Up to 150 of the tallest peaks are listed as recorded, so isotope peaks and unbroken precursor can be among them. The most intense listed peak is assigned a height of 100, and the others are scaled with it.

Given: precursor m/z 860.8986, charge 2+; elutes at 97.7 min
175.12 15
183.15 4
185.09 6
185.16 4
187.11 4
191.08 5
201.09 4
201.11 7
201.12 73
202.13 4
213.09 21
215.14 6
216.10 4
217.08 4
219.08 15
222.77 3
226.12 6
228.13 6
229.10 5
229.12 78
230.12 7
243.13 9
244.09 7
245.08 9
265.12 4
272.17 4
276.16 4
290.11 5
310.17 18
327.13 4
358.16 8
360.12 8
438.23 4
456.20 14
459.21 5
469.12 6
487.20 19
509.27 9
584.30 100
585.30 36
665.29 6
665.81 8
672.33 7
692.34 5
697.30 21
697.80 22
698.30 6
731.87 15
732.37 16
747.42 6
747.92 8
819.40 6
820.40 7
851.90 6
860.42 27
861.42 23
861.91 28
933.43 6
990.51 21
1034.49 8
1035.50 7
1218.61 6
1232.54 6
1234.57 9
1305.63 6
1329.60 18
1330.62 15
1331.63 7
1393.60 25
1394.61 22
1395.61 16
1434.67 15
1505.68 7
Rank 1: DLVPDM(ox)TNFYAQYK, 0.99
Modified residues: oxidation on M6; Precursor mass error: +0.7 ppm; Matched intensity: 39%; Backbone bonds with an ion: 9 of 13; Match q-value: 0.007; Residues the ladder does not order: D1-L2, P4-M6, Y13-K14
Assignments: y2 at 310.17 | y3 at 438.23 | y4 at 509.27 | y5 at 672.33 | y6 at 819.40 | y7 at 933.43 | y8 at 1034.49 | y11 at 1393.60 | y11++ at 697.30 | b2 at 229.12 | y10-CH4SO at 1232.54 | y11-CH4SO at 1329.60 | a2 at 201.12 | PDM(ox) internal at 360.12 | a2 isotope at 202.13 | b2 isotope at 230.12 | y11++ isotope at 697.80 | y8 isotope at 1035.50 | y11-CH4SO isotope at 1330.62 | y11 isotope at 1394.61 | y11 2nd isotope at 1395.61

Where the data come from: Peptides were produced with trypsin as the protease. Analysis was carried out on Q Exactive.